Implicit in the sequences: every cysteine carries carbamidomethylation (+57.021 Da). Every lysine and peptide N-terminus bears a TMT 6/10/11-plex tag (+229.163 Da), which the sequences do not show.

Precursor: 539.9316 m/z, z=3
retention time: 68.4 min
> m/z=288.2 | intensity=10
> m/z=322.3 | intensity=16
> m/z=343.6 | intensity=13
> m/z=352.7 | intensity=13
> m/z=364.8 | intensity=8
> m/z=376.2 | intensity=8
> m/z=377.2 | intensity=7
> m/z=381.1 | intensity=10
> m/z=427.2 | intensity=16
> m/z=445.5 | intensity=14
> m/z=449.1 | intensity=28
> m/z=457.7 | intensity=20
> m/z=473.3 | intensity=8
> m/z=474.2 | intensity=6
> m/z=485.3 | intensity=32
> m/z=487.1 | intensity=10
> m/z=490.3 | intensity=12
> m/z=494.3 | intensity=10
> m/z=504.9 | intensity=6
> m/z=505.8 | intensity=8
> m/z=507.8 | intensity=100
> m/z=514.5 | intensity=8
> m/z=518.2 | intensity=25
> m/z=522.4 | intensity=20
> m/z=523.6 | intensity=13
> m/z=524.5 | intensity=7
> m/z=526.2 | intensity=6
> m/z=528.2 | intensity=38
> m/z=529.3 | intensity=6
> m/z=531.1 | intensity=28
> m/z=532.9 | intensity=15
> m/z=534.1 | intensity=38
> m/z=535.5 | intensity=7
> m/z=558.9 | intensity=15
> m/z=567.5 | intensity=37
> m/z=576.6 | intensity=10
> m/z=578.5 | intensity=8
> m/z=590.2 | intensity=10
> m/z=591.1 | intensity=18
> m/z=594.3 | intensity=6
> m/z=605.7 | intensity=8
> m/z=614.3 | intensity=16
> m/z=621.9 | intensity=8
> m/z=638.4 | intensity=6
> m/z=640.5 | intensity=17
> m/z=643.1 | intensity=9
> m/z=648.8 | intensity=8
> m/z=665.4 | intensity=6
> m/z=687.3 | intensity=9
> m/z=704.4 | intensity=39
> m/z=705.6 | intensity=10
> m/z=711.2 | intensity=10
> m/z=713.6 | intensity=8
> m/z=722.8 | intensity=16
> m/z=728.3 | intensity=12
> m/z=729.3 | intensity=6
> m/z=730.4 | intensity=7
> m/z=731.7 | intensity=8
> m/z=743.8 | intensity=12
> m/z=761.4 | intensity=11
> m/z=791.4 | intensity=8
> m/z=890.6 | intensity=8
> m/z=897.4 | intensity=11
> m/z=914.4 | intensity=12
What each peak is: 322.3 = y2 +FR | 485.3 = y3 +Y | 614.3 = y4 +E | 364.8 = y5++ +N | 914.4 = y7 +GE | 457.7 = y7++ | 514.5 = y8++ +L | 490.3 = b2 +ME | 704.4 = b4 +TL | 761.4 = b5 +G | 381.1 = b5++ | 567.5 = b8++ +ENE | 648.8 = b9++ +Y | 534.1 = p-H2O+++ | 705.6 = b4 M+1
Candidate: METLGENEYFR
Conf.: 0.99
Modifications: only the fixed ones
Formula: C68[13C]4H109N16[15N]O23S
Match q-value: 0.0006
Observed mass: 1616.773 Da
Residues the ladder does not order: M1-E2, F10-R11

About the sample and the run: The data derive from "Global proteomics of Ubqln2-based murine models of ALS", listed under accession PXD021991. The study covers Homo sapiens and Mus musculus. Proteins were cut into peptides with trypsin. Fragmented using CID. Fragment m/z values are accurate only to about 0.5.